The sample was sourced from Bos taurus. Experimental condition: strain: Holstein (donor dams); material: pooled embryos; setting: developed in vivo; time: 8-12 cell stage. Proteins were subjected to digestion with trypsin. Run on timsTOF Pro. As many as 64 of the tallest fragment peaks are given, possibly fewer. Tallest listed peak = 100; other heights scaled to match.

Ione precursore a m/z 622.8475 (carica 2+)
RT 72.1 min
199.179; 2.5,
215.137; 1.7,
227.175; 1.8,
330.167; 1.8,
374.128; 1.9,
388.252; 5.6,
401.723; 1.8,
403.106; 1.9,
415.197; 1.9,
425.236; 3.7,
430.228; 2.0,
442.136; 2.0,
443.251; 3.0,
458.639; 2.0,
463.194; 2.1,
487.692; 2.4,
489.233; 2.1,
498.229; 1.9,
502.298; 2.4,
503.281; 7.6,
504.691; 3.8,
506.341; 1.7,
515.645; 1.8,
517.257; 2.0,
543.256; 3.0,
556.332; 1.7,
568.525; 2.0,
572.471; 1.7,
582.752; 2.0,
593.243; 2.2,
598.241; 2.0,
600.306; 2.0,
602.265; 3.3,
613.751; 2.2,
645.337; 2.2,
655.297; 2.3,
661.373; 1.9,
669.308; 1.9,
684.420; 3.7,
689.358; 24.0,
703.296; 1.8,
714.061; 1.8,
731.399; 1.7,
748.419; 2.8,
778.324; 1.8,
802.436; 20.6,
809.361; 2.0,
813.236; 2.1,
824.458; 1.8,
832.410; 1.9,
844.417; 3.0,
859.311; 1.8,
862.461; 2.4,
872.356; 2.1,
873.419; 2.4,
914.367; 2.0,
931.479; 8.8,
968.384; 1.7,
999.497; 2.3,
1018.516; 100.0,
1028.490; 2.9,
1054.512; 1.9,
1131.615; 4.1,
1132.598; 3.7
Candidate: LISELWDAGIK
Match probability: 0.99
PTMs: none
Precursor error: -0.6 ppm
Backbone bonds with an ion: 7 of 10
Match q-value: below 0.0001
Observed mass: 1243.680 Da
Order taken from the database: A8-K11
Matched peaks:
* 199.179 = a2
* 227.175 = b2
* 330.167 = ISE internal
* 388.252 = y4
* 401.723 = y7++
* 415.197 = LWD internal
* 425.236 = b4-H2O
* 443.251 = b4
* 503.281 = y5
* 556.332 = b5
* 689.358 = y6
* 802.436 = y7
* 931.479 = y8
* 1018.516 = y9
* 1131.615 = y10